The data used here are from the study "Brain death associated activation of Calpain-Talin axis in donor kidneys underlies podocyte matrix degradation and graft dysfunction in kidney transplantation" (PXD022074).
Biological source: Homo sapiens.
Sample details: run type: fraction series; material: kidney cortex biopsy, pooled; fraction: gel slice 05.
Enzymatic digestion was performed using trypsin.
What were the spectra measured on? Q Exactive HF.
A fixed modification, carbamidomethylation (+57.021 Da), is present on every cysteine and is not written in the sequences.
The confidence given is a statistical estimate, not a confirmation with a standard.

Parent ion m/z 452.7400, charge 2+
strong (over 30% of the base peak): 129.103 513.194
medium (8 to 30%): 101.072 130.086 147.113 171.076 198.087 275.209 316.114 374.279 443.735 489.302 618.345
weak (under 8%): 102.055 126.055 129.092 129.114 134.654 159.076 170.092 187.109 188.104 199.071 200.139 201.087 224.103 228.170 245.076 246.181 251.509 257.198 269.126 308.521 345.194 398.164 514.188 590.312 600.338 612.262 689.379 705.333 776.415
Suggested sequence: QSAEDVKK (confident)
Elemental formula: C37H65N11O15; Calculated monoisotopic mass: 903.4662 Da; Explained intensity: 85%; Cleavages seen: 7 of 7; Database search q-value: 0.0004; Protein match: Laminin subunit beta-1 (LAMB1, P07942); Residues: 1681-1688; Taxon: Homo sapiens
Marked peaks: a1 (101.07); immonium E (102.06); y1-18 (129.10); y1-17 (130.09); y1 (147.11); int. SA (159.08); a2 (188.10); b2-18 (198.09); b2-17 (199.07); int. AE (201.09); int. VK (228.17); int. ED (245.08); y2-18 (257.20); b3-18 (269.13); y2 (275.21); int. AED (316.11); y6^2+ (345.19); y3 (374.28); b4-18 (398.16); prec-18^2+ (443.74); y4 (489.30); b5-18 (513.19); y5-18 (600.34); b6-18 (612.26); y5 (618.35); y6 (689.38); y7 (776.42)